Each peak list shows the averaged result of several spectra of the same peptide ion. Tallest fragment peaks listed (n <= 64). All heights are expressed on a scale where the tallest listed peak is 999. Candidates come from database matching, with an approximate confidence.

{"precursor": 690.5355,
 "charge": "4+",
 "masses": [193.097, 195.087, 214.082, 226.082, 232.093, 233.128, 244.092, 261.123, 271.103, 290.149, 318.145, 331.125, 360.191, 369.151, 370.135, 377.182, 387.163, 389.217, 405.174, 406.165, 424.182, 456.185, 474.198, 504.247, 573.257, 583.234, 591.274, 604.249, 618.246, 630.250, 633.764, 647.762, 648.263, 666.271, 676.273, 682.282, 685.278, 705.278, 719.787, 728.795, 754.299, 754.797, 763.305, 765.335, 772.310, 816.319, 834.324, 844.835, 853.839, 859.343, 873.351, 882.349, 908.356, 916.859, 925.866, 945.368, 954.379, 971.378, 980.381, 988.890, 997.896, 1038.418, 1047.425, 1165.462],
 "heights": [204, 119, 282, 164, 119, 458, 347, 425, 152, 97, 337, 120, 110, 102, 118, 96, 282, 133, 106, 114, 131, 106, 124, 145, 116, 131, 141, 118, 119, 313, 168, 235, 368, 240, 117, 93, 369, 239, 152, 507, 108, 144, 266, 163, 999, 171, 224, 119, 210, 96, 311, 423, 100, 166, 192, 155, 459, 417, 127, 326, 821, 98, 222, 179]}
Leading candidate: SSSSGPYVSGSGYSSGFGHHESSSGHSSG - 99%
Mods: none; Formula: C113H159N35O47; Explained intensity: 78%; Order not shown by the fragments: S1-Y7, G16-F17, G18-H19, S23-G25, H26-G29
Ions assigned: 195.087 is int. GH; 232.093 is y3-H2O+; 233.128 is int. PY-CO; 244.092 is b3-H2O+; 261.123 is int. PY; 318.145 is int. GPY; 331.125 is b4-H2O+; 360.191 is int. PYV; 369.151 is y4-H2O+; 387.163 is y4+; 405.174 is int. SGPY; 504.247 is int. PYVSG; 583.234 is y12++; 591.274 is int. PYVSGS; 618.246 is y7+; 647.762 is y13-H2O++; 648.263 is b7-H2O+; 666.271 is b7+; 676.273 is y14-H2O++; 685.278 is y14++; 705.278 is y8+; 719.787 is y15-H2O++; 728.795 is y15++; 763.305 is y16-H2O++; 765.335 is b8+; 772.310 is y16++; 816.319 is y9-H2O+; 834.324 is y9+; 844.835 is y17-H2O++; 853.839 is y17++; 873.351 is y18-H2O++; 882.349 is y18++; 916.859 is y19-H2O++; 925.866 is y19++; 945.368 is y20-H2O++; 954.379 is y20++; 971.378 is y10+; 988.890 is y21-H2O++; 997.896 is y21++; 1038.418 is y22-H2O++; 1047.425 is y22++; 1165.462 is y12+

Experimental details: Organism: Homo sapiens. Acquired with HCD fragmentation.